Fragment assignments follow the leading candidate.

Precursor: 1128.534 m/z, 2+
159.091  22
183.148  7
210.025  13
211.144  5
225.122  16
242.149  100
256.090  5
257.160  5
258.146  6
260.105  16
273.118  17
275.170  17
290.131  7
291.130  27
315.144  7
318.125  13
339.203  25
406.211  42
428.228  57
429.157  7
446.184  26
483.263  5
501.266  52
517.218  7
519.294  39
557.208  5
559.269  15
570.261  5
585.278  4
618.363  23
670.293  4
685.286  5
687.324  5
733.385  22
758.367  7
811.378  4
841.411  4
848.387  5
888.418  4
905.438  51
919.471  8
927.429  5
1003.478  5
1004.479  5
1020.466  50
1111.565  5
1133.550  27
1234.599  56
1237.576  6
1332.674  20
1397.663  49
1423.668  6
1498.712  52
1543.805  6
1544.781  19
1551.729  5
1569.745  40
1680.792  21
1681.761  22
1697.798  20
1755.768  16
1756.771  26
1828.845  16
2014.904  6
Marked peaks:
275.170 y2 +QK
406.211 y3 +M
519.294 y4 +L
618.363 y5 +V
733.385 y6 +D
905.438 y8 +GD
1020.466 y9 +D
1133.550 y10 +L
1234.599 y11 +T
1397.663 y12 +Y
1498.712 y13 +T
1569.745 y14 +A
1697.798 y15 +Q
1828.845 y16 +M
2014.904 y17 +W
242.149 b2 +LQ
428.228 b3 +W
559.269 b4 +M
687.324 b5 +Q
758.367 b6 +A
257.160 y2-H2O
258.146 y2-NH3
888.418 y8-NH3
1551.729 y14-H2O
1680.792 y15-NH3
225.122 b2-NH3
670.293 b5-NH3
841.411 b7-H2O
260.105 MQ internal
290.131 WM-CO internal
315.144 QW internal
318.125 WM internal
446.184 QWM internal
517.218 WMQA internal
159.091 imm W
Peptide: LQWMQATYTLDGDDVLMQK
Confidence: 99%
Protein: PvdL (pvdL, Q9I157)
Precursor neutral mass: 2255.053 Da

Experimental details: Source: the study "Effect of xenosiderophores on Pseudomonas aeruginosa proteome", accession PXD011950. Sample origin: Pseudomonas aeruginosa PAO1. The study asks how Pseudomonas aeruginosa changes its proteome when it senses siderophores made by other microbes (xenosiderophores). PAO1 was grown under iron starvation with or without different xenosiderophores, and cell lysates were analysed by shotgun proteomics in biological triplicates. Sample details: strain: PAO1; material: cell lysate; medium: iron-starvation medium. For digestion, trypsin was used. Recorded on Q Exactive.